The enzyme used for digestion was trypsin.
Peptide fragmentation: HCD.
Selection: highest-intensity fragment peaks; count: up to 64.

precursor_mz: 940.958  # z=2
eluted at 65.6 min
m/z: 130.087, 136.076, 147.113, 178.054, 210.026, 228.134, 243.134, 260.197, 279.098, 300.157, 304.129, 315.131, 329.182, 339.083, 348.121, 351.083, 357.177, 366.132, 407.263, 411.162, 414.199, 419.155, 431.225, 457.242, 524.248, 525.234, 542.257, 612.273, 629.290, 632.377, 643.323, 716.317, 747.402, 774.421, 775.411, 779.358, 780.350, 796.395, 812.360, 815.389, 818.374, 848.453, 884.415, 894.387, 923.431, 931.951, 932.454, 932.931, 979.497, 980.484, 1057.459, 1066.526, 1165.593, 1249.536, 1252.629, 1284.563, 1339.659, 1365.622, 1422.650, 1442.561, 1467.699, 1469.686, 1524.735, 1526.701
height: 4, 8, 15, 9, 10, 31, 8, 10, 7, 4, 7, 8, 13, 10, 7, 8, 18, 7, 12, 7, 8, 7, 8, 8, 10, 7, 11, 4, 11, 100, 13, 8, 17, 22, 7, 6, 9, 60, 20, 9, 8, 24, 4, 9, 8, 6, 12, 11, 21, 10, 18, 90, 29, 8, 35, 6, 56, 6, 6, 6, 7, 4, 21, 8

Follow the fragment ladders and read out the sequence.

The neutral mass is 1879.901 Da for the 2+ precursor at m/z 940.958.

y ladder as read from the C-terminus, with water plus a proton (19.018) as the base:
y1 147.113: +128.095 = K
y2 260.197: +113.084 = L/I
y3 407.263: +147.066 = F
y5 632.377: +225.114 = possibly P + Q (order not shown)
y6 747.402: +115.025 = D
y7 848.453: +101.051 = T
y8 979.497: +131.044 = M
y9 1066.526: +87.029 = S
y10 1165.593: +99.067 = V
y11 1252.629: +87.036 = S
y12 1339.659: +87.030 = S
y14 1524.735: +185.076 = possibly A + N, or G + Q (order not shown)
Remaining mass between the last y ion and MH+: 356.17 = a stretch of undetermined residues

b series, N-terminal residue first, counted from a proton (1.007):
b ion 228.134: +227.127 = possibly A + R, or L/I + N, or Q + V (order not shown)
b ion 357.177: +129.043 = E
b ion 414.199: +57.022 = G
b ion 542.257: +128.058 = Q
b ion 629.290: +87.033 = S
b ion 716.317: +87.027 = S
b ion 815.389: +99.072 = V
b ion 1249.536: +434.147 = a stretch of undetermined residues

From these steps alone: [227.127]EGQSSVSMTD[225.114]FLK. L = Leu or Ile.

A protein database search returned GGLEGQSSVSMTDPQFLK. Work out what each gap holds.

The gap of 227.127 is GGL, calculated 227.127.
The gap of 225.114 is PQ, calculated 225.111.
Peptide mass: 1879.899 Da (calculated).

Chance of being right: 99%
Marked peaks:
* 147.113 = y1
* 260.197 = y2
* 407.263 = y3
* 632.377 = y5
* 747.402 = y6
* 848.453 = y7
* 979.497 = y8
* 1066.526 = y9
* 1165.593 = y10
* 1252.629 = y11
* 1339.659 = y12
* 1524.735 = y14
* 228.134 = b3
* 357.177 = b4
* 414.199 = b5
* 542.257 = b6
* 629.290 = b7
* 716.317 = b8
* 815.389 = b9
* 1249.536 = b13
* 130.087 = y1-NH3
* 524.248 = b6-H2O
* 525.234 = b6-NH3
* 884.415 = b10-H2O
* 329.182 = a4
* 931.951 = parent-H2O(2+)
* 243.134 = internal LE
* 300.157 = internal GLE
* 315.131 = internal EGQ
* 348.121 = internal MTD
* 932.454 = parent-H2O(2+) M+1